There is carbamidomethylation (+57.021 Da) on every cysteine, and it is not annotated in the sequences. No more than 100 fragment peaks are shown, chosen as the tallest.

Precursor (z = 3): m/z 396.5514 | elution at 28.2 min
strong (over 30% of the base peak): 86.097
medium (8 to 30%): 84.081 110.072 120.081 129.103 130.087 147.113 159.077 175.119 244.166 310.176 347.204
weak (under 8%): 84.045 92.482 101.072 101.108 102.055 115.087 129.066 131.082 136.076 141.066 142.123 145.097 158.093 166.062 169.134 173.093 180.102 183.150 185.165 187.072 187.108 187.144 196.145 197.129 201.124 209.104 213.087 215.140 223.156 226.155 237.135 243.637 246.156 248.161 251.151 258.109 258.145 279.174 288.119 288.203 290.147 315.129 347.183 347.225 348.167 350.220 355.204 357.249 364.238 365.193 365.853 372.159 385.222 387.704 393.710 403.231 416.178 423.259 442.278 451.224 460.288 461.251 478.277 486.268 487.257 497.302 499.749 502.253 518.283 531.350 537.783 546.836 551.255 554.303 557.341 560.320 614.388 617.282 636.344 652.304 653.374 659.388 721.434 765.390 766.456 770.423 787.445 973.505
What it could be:
  ITGEQVHIYK | 99%
Calculated monoisotopic mass: 1186.6346 Da
Precursor mass error: -1.9 ppm
Explained intensity: 67%
Bond coverage: 8 of 9
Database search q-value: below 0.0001
Taxon: Dicentrarchus labrax
Observed mass: 1186.632 Da
Annotated peaks:
m/z 84.045: immonium E-H2O
m/z 84.081: immonium K-NH3
m/z 86.097: immonium L/I
m/z 101.072: immonium Q
m/z 101.108: immonium K
m/z 102.055: immonium E
m/z 110.072: immonium H
m/z 129.103: y1-H2O
m/z 130.087: y1-NH3
m/z 131.082: internal TG-CO
m/z 136.076: immonium Y
m/z 141.066: internal TG-H2O
m/z 147.113: y1
m/z 159.077: internal TG
m/z 187.072: internal GE
m/z 187.144: a2
m/z 197.129: b2-H2O
m/z 215.140: b2
m/z 223.156: internal HI-CO
m/z 237.135: internal VH
m/z 244.166: a3
m/z 251.151: internal HI
m/z 258.109: internal EQ
m/z 288.119: internal TGE
m/z 310.176: y2
m/z 315.129: internal GEQ
m/z 350.220: internal VHI
m/z 365.193: internal QVH
m/z 416.178: internal TGEQ
m/z 423.259: y3
m/z 478.277: internal QVHI
m/z 487.257: y8²⁺
m/z 537.783: y9²⁺
m/z 560.320: y4
m/z 659.388: y5
m/z 765.390: b7
m/z 770.423: y6-NH3
m/z 787.445: y6
m/z 973.505: y8

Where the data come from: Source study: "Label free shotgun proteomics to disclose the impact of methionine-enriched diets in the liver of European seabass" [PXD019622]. Material from Dicentrarchus labrax was analysed. Sample details: material: liver; time: 85 days of feeding. The digest was prepared with trypsin. MS instrument: Q Exactive.